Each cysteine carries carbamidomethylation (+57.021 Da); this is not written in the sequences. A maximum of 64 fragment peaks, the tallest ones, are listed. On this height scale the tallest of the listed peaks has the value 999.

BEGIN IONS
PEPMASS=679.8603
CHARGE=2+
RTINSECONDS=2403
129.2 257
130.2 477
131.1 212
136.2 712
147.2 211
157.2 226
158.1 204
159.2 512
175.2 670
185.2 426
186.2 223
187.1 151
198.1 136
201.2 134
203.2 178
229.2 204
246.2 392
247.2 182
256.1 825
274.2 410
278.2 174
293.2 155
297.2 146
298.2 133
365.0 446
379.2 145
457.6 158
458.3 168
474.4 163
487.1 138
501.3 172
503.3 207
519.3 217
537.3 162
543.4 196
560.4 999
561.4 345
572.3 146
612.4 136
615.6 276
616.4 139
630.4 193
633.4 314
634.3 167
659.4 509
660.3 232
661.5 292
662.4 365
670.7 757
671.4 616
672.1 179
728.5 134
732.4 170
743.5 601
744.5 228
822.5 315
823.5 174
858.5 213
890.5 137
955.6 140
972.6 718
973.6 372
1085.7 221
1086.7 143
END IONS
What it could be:
- DSAINDIRPVMK 99%
Chemical formula: C57H99N17O19S; Calculated monoisotopic mass: 1357.7024 Da; Precursor error: +2.7 ppm; Order not fixed by the main ion series: D1-S2, P9-V10
Ions assigned: 129.2 (y1-18) | 147.2 (y1) | 175.2 (a2) | 185.2 (b2-18) | 203.2 (b2) | 246.2 (a3) | 256.1 (b3-18) | 274.2 (b3) | 278.2 (y2) | 474.4 (y4) | 487.1 (y8^2) | 501.3 (b5) | 543.4 (y9^2) | 612.4 (y5-18) | 630.4 (y5) | 670.7 (prec-18^2) | 743.5 (y6) | 744.5 (y6+i) | 858.5 (y7) | 955.6 (y8-17) | 972.6 (y8) | 973.6 (y8+i) | 1085.7 (y9) | 1086.7 (y9+i)

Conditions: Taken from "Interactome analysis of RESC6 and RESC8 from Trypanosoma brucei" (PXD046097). The material is from Trypanosoma brucei. The sample: strain: procyclic form 29-13; material: mitochondrial extract; extract: streptavidin pulldown of biotinylated proteins; genotype: parental (no TurboID). The peptides come from proteins digested with trypsin. The fragmentation method was HCD, and the measurements were made on Orbitrap Fusion Lumos. The fragment scans are low resolution (about ±0.5 m/z).